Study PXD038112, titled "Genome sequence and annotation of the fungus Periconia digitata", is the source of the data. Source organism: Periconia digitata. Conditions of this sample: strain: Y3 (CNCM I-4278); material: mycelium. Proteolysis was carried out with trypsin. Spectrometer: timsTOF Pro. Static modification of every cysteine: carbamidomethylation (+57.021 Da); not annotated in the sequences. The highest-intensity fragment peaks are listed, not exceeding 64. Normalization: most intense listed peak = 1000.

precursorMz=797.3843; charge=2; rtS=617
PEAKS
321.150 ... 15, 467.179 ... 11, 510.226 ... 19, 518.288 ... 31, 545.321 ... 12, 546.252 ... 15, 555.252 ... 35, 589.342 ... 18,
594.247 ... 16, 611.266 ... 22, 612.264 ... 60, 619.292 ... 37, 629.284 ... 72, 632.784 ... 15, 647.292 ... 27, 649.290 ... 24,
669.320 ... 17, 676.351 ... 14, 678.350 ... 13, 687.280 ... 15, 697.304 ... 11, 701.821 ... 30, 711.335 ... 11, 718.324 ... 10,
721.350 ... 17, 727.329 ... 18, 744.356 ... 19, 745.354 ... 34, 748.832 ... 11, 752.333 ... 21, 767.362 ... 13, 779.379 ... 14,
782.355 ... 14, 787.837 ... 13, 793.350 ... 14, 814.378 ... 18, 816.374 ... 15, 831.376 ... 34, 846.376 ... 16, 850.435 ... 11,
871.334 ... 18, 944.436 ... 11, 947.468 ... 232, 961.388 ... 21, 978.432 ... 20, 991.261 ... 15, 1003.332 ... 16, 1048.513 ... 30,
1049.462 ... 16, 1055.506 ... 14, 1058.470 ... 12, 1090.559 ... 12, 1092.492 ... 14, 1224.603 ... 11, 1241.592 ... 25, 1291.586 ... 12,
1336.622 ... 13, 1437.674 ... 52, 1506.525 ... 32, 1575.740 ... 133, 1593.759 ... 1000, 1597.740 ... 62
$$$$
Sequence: GVTGGSSTPSSSASGAVGK [0.99]
Elemental formula: C63H108N20O28
Calculated mass: 1592.7642 Da
Share of listed intensity explained: 61%
Bond coverage: 10 of 18
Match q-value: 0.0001
Taxon: Periconia digitata
Precursor neutral mass: 1592.754 Da
Residues the ladder does not order: G1-V2, G4-S7, S14-A16, V17-K19
Fragment ions:
ion	m/z
y6	518.288
y7	589.342
y8	676.351
y10	850.435
y11	947.468
y12	1048.513
y16	1336.622
y17	1437.674
b7	546.252
b8	647.292
b9	744.356
b10	831.376
b16	1291.586
b8-18	629.284
b13-18	1058.470
parent	1593.759